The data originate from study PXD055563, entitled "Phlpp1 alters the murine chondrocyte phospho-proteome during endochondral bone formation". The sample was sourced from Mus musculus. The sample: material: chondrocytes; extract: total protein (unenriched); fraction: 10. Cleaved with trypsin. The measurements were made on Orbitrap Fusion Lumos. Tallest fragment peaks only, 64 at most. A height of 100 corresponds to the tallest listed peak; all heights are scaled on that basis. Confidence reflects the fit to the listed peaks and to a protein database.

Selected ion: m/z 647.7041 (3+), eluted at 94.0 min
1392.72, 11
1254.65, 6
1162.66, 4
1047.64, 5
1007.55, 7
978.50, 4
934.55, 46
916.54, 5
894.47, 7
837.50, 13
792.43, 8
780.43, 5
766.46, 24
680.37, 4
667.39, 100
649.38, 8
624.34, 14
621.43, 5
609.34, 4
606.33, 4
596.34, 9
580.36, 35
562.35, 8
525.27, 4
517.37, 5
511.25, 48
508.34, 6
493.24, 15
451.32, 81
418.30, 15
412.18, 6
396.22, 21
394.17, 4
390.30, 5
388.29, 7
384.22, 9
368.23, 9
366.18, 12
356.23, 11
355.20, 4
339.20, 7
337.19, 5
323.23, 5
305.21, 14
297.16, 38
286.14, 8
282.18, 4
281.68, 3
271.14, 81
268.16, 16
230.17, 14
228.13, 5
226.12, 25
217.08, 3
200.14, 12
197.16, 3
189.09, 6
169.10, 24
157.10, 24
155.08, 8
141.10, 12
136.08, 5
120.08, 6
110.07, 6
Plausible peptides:
- GVNLPGAAVDLPAVSEK[TMTpro] - high, 99%
Chemical formula: C80[13C]7H146N20[15N]2O27 | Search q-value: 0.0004 | Organism: Mus musculus | Observed mass: 1940.090 Da
Annotation:
1392.72, 11 [none]
1254.65, 6 [none]
1162.66, 4 [y8]
1047.64, 5 [y7]
1007.55, 7 [b11]
978.50, 4 [none]
934.55, 46 [y6]
916.54, 5 [y6-H2O]
894.47, 7 [b10]
837.50, 13 [y5]
792.43, 8 [none]
780.43, 5 [none]
766.46, 24 [y4]
680.37, 4 [b8]
667.39, 100 [y3]
649.38, 8 [y3-H2O]
624.34, 14 [none]
621.43, 5 [none]
609.34, 4 [b7]
606.33, 4 [none]
596.34, 9 [none]
580.36, 35 [y2]
562.35, 8 [y2-H2O]
525.27, 4 [none]
517.37, 5 [none]
511.25, 48 [internal PGAAVD]
508.34, 6 [none]
493.24, 15 [none]
451.32, 81 [y1]
418.30, 15 [none]
412.18, 6 [none]
396.22, 21 [internal PGAAV]
394.17, 4 [none]
390.30, 5 [none]
388.29, 7 [none]
384.22, 9 [b4]
368.23, 9 [none]
366.18, 12 [none]
356.23, 11 [a4]
355.20, 4 [internal PAVS]
339.20, 7 [internal LPGA]
337.19, 5 [none]
323.23, 5 [none]
305.21, 14 [tag ion]
297.16, 38 [internal PGAA]
286.14, 8 [internal AVD]
282.18, 4 [internal LPA]
281.68, 3 [y2-H2O^2]
271.14, 81 [b3]
268.16, 16 [none]
230.17, 14 [none]
228.13, 5 [internal NL]
226.12, 25 [internal PGA]
217.08, 3 [internal SE]
200.14, 12 [internal NL-CO]
197.16, 3 [none]
189.09, 6 [internal SE-CO]
169.10, 24 [internal PA]
157.10, 24 [b2]
155.08, 8 [internal PG]
141.10, 12 [internal PA-CO]
136.08, 5 [none]
120.08, 6 [none]
110.07, 6 [none]